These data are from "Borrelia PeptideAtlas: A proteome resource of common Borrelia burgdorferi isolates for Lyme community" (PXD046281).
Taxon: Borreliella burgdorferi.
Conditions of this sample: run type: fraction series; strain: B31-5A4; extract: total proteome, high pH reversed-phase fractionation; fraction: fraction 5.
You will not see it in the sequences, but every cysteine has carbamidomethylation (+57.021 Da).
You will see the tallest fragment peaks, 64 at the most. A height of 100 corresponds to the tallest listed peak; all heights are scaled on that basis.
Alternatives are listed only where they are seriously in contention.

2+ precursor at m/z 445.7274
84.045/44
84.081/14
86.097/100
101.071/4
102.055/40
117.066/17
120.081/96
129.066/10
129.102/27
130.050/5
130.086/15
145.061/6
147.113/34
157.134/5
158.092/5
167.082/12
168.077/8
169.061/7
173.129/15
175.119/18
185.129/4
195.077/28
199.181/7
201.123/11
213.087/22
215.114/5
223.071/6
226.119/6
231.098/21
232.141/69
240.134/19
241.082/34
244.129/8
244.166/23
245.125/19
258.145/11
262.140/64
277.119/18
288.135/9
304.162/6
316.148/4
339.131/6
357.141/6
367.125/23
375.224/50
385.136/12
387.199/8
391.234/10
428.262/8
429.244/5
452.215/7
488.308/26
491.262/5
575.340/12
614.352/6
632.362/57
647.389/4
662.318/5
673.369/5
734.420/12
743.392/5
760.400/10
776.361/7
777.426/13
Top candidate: EEKEN[Deamidated]LK - 60%; EEKELN[Deamidated]K - 40%
Neutral mass: 889.440 Da
Peak identities under the best match:
imm(E-H2O)	84.05
imm(K-NH3)	84.08
imm(L/I)	86.10
a1+	102.06
y1-H2O+	129.10
y1-NH3+	130.09
y1+	147.11
a2+	231.10
b2-H2O+	241.08
y4-NH3++	244.13
y3+	375.22
b3+	387.20
y5-H2O+	614.35
y5+	632.36
y6-H2O+	743.39